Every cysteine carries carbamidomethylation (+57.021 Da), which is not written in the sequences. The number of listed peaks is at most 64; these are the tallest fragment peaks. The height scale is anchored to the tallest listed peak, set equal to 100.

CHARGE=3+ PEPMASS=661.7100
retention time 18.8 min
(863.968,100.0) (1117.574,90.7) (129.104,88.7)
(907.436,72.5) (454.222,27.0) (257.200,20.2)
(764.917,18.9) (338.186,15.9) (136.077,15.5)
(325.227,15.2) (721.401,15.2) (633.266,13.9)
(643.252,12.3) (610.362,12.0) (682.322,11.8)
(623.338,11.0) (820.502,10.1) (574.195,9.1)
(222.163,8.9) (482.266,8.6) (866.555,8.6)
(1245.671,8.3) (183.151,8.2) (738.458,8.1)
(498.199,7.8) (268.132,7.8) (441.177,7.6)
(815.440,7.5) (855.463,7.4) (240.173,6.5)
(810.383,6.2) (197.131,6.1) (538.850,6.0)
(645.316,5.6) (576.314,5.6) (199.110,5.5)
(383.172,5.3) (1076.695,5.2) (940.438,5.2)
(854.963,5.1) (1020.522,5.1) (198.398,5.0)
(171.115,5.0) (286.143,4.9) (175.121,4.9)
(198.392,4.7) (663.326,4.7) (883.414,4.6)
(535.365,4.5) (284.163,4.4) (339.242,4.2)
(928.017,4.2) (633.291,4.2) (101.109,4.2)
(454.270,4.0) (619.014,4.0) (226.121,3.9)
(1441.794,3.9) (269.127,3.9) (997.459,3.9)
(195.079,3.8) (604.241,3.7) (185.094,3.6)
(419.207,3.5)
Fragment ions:
175.121: y1
338.186: y2
682.322: y5
810.383: y6
907.436: y7
454.222: y7²⁺
1020.522: y8
1117.574: y9
1245.671: y10
623.338: y10²⁺
1441.794: y12
721.401: y12²⁺
764.917: y13²⁺
815.440: y14²⁺
863.968: y15²⁺
576.314: y15³⁺
928.017: y16²⁺
619.014: y16³⁺
257.200: b2
129.104: b2²⁺
738.458: b7
866.555: b8
1076.695: b10
538.850: b10²⁺
854.963: y15-H2O²⁺
855.463: y15-NH3²⁺
240.173: b2-NH3
101.109: a1
171.115: internal PT-CO
185.094: internal SP
197.131: internal PV
199.110: internal PT
226.121: internal PQ
268.132: internal PTS-H2O
284.163: internal SPV
286.143: internal PTS
325.227: internal PVK
339.242: internal KPI
482.266: internal PTSPV
535.365: internal PVKPI
610.362: internal PTSPVK
136.077: Imm-Y
Potential peptides:
- KKPTSPVKPIPQNTEYR (99%)
PTMs: none | Monoisotopic mass: 1982.0949 Da | Error: +6.7 ppm | Share of listed intensity explained: 83% | Neutral mass: 1982.108 Da | Order not shown by the fragments: P6-V7, N13-E15

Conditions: The sample originates from Homo sapiens. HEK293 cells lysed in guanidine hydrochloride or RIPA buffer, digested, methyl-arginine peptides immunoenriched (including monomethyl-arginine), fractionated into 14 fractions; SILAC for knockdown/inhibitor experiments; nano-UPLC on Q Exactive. Experimental condition: strain: HEK293; material: cells; fraction: 03. Digested with trypsin. Tandem mass spectra were obtained by HCD.